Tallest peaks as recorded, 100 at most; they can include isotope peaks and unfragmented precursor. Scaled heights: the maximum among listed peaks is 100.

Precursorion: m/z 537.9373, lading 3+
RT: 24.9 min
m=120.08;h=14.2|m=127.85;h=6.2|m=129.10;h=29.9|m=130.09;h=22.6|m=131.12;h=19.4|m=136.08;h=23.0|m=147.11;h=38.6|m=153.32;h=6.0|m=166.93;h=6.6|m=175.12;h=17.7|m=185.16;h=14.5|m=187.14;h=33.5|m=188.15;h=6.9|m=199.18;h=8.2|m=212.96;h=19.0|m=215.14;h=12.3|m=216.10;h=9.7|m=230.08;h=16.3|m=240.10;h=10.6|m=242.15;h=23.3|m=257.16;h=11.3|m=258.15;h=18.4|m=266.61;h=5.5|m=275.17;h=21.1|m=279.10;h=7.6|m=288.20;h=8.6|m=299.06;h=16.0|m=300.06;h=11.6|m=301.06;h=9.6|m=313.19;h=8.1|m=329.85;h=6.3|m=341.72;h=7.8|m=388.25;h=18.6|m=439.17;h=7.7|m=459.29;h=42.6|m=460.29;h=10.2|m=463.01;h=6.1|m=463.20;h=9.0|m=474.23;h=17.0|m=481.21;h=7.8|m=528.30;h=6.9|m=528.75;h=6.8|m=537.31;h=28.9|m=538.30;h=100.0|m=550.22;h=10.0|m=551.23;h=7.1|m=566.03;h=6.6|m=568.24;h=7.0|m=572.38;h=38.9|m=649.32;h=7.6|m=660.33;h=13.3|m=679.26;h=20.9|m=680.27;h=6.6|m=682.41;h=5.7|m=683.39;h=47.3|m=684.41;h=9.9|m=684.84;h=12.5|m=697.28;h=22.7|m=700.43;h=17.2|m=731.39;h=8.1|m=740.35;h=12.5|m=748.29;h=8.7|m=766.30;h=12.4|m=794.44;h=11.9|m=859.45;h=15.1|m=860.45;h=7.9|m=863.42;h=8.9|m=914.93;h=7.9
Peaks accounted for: y1 = 147.11, y2 = 275.17, y3 = 388.25, y4 = 459.29, y5 = 572.38, y6 = 700.43, b4 = 481.21, b5 = 568.24, b6 = 697.28, y1-H2O = 129.10, y1-NH3 = 130.09, y2-H2O = 257.16, y2-NH3 = 258.15, b5-H2O = 550.22, b6-H2O = 679.26, b7-H2O = 766.30, int QLA = 313.19, b5-H2O isotope = 551.23, b6-H2O isotope = 680.27
Sequence: EVHDSESQQLALQK, 0.99
PTMs: none | Formula: C67H110N20O26 | Monoisotopic mass: 1610.7900 Da | Mass error: +0.0 ppm | Neutral mass: 1610.790 Da

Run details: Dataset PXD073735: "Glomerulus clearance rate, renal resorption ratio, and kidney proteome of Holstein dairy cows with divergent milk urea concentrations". Sample origin: Bos taurus. Conditions of this sample: strain: German Holstein; material: kidney cortex and medulla; medium: total mixed ration, 15% crude protein. The enzyme used for digestion was trypsin. Run on Q Exactive HF.